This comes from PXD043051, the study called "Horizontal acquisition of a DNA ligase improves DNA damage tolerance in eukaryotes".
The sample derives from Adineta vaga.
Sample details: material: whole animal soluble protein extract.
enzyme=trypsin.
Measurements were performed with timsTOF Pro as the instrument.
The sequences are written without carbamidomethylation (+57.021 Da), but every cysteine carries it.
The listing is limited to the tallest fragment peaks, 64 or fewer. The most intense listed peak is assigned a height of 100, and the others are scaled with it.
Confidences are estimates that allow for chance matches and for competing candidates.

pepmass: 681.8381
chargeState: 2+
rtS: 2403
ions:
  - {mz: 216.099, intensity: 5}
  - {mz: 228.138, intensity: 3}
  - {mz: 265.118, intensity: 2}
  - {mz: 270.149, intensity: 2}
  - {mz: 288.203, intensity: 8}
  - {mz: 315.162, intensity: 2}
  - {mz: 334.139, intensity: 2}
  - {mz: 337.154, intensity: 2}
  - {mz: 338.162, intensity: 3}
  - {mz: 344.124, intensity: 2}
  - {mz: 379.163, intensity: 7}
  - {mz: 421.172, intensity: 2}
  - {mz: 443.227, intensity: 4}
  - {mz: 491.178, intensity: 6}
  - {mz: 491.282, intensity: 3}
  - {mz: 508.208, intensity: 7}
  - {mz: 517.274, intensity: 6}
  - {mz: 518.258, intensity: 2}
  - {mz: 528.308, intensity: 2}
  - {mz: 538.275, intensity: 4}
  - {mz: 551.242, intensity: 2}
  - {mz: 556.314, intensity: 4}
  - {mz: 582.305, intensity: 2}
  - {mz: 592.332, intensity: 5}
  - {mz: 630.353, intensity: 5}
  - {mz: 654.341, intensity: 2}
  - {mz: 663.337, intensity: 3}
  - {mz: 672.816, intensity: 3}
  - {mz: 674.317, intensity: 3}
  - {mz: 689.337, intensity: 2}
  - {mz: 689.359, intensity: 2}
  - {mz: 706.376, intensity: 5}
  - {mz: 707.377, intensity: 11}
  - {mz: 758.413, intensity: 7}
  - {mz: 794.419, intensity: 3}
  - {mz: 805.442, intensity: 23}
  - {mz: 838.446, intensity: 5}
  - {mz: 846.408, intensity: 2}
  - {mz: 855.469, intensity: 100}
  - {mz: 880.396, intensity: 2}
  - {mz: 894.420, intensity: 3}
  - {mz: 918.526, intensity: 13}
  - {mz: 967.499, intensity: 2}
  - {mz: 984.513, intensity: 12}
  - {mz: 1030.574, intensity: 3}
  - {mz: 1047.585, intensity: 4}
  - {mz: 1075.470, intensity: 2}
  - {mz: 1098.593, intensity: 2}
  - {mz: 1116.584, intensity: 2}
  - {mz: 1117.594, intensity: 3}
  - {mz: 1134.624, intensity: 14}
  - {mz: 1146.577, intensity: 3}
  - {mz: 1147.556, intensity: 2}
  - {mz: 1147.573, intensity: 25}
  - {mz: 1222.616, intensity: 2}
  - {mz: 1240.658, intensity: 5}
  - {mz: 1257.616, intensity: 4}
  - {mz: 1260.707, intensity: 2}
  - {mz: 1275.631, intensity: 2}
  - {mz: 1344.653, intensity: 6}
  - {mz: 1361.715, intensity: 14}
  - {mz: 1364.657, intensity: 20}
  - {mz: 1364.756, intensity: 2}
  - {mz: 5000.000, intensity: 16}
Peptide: SQYEPQLNDLR
Chance of being right: 0.99
Chemical formula: C58H91N17O21
Monoisotopic mass: 1361.6575 Da
Intensity explained: 48%
Bond coverage: 8 of 10
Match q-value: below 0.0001
Residues whose order the peaks leave open: N8-D9, L10-R11
Fragment ions:
  288.203 y2
  517.274 y4
  630.353 y5
  758.413 y6
  855.469 y7
  984.513 y8
  1147.573 y9
  1275.631 y10
  216.099 b2
  379.163 b3
  508.208 b4
  846.408 b7
  1075.470 b9
  838.446 y7-17
  967.499 y8-17
  1257.616 y10-18
  491.178 b4-17
  421.172 internal QYE